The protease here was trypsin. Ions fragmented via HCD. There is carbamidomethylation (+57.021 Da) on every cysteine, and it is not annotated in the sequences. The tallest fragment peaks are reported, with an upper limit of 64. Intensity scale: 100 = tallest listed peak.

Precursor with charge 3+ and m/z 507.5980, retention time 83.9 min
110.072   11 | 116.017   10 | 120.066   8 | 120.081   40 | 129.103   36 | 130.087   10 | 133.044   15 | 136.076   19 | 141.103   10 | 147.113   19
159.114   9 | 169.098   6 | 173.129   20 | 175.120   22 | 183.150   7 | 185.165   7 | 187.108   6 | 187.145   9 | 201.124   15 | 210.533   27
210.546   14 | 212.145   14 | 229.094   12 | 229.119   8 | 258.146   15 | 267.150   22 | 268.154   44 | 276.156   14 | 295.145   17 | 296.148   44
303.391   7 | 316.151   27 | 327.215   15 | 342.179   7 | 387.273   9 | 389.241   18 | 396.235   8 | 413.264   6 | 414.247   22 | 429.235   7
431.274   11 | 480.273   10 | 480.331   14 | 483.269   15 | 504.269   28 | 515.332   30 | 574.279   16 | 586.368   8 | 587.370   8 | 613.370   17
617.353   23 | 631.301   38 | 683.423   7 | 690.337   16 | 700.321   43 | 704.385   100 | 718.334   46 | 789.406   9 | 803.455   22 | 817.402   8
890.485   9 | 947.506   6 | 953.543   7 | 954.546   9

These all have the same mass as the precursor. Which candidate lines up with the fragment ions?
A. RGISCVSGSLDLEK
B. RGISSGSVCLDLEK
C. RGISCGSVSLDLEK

C, namely RGISCGSVSLDLEK. Matching b and y ions: 11 for A, 7 for B and 16 for C.

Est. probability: 99%
Explained peaks: 704.385 y6; 718.334 b7; 700.321 b7-H2O; 631.301 b6; 129.103 y1-H2O; 504.269 y4; 316.151 b6^2+; 617.353 y5; 414.247 b4; 803.455 y7; 173.129 internal IS-CO; 147.113 y1; 389.241 y3; 690.337 a7; 574.279 b5; 201.124 internal IS; 327.215 b3; 258.146 y2-H2O; 133.044 immonium C(cam); 276.156 y2; 130.087 y1-NH3; 159.114 internal SV-CO; 890.485 y8; 789.406 a8; 817.402 b8; 396.235 b4-H2O; 229.119 internal LD; 429.235 internal SLDL; 187.108 internal SV; 947.506 y9; 169.098 internal SV-H2O